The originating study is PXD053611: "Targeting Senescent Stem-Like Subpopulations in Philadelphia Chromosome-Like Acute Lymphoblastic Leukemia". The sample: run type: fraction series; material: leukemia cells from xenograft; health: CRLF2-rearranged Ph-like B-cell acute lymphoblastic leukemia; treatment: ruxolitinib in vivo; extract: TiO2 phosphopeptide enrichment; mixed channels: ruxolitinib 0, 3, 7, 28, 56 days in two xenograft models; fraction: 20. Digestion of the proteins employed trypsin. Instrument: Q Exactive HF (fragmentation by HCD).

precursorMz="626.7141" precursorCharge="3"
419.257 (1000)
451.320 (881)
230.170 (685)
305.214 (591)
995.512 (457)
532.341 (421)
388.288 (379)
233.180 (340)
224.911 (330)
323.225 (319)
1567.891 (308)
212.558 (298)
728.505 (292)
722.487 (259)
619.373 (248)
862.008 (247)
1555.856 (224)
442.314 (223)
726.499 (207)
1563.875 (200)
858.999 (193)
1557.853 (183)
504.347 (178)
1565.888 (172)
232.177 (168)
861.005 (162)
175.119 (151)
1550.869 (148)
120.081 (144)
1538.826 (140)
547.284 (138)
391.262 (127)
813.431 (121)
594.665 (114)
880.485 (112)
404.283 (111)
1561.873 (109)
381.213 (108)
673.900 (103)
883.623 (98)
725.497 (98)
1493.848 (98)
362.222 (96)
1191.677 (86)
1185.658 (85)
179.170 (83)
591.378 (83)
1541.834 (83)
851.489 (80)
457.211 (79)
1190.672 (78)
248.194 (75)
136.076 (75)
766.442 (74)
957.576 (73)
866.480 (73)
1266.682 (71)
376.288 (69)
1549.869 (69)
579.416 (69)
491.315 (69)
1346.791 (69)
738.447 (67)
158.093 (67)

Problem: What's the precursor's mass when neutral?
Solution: Neutral mass = 3 × (m/z − 1.00728) = 1877.120 Da.

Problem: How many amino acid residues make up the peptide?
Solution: It has 8 residues.

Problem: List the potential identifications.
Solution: (+304.21)-NISFNDK(+304.21)K(+304.21)
Match confidence: very strong, 99%

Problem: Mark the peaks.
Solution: {"y1": 451.320, "y2": 883.623, "y2 2+": 442.314, "y6": 1346.791, "y6 2+": 673.900, "b1": 419.257, "b2": 532.341, "b3": 619.373, "b4": 766.442, "b5": 880.485, "b6": 995.512, "y3-NH3 2+": 491.315, "a1": 391.262, "a2": 504.347, "a3": 591.378, "a4": 738.447, "Imm-F": 120.081, "cleaved tag": 305.214}

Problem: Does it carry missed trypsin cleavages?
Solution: Cleavage was missed after K7, for a total of 1.

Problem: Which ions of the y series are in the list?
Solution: y1, y2 and y6.

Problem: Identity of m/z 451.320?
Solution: It is y1 at m/z 451.320: the last residue (K), charge 1+.